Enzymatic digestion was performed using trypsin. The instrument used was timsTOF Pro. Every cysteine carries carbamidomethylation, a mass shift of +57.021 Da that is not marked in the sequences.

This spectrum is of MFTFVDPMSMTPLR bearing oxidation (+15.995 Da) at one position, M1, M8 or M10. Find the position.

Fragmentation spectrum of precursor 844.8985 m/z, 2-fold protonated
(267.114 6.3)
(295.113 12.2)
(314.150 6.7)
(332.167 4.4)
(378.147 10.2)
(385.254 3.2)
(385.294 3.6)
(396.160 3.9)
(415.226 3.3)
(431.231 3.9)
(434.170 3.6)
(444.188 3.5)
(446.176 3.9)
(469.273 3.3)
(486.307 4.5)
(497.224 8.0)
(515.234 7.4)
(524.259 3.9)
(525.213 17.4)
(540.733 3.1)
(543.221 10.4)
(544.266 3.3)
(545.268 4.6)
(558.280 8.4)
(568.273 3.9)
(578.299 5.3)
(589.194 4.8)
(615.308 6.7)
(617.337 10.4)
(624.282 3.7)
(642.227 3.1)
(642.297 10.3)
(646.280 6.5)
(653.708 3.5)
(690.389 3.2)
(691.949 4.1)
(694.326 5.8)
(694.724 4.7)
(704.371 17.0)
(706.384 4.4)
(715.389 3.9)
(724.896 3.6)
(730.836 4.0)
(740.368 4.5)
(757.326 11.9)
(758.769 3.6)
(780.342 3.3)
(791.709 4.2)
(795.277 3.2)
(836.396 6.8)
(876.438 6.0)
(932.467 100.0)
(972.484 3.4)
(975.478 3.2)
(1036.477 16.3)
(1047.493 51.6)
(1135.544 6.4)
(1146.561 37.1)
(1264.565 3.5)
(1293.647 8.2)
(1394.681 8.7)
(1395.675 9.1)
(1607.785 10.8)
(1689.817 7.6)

y8 at 932.467, y9 at 1047.493 and y10 at 1146.561 can be explained by M1 but not by M8. M1 fits y8 at 932.467, y9 at 1047.493 and y10 at 1146.561; the alternative, M10, fails to. The position is M1, as in M(+15.99)FTFVDPMSMTPLR.

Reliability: 99%
Assignments: 267.114 -> a2, 295.113 -> b2, 378.147 -> b3-H2O, 385.254 -> y3, 396.160 -> b3, 469.273 -> y4-NH3, 486.307 -> y4, 515.234 -> a4, 524.259 -> y9 2+, 525.213 -> b4-H2O, 543.221 -> b4, 578.299 -> b5-CH4SO, 617.337 -> y5, 624.282 -> b5-H2O, 642.297 -> b5, 704.371 -> y6, 757.326 -> b6, 836.396 -> precursor-NH3 2+, 932.467 -> y8, 1047.493 -> y9, 1146.561 -> y10, 1293.647 -> y11, 1394.681 -> y12, 1395.675 -> y12 13C